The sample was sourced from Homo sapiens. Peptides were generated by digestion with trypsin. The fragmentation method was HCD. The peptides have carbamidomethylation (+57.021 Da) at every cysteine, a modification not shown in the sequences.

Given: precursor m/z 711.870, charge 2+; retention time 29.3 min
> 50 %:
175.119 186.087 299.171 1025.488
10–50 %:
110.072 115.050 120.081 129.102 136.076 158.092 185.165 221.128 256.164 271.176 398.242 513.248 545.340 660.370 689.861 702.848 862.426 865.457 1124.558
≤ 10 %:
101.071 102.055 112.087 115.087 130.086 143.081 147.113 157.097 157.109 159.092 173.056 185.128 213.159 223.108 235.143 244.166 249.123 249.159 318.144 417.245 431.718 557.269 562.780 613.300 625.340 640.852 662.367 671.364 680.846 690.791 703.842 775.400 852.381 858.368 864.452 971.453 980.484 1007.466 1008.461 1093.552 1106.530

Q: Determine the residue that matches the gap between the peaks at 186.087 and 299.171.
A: Subtraction gives 113.084, which matches the residue mass of leucine or isoleucine (L/I) (113.084).

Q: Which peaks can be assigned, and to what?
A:
186.087,b2
299.171,b3
1025.488,y8
175.119,y1
136.076,imm. Y
271.176,a3
862.426,y7
1124.558,y9
545.340,y4
115.050,b1
660.370,y5
513.248,y8++
185.165,int LV-CO
158.092,a2
398.242,b4
775.400,y6
102.055,imm. E
185.128,int AL
112.087,imm. R-NH3
562.780,y9++
417.245,y3
1008.461,y8-NH3
431.718,y7++
213.159,int LV
157.109,y1-H2O

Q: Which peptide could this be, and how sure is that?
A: {"(carb)-AALVYSDDKLER": "90%"}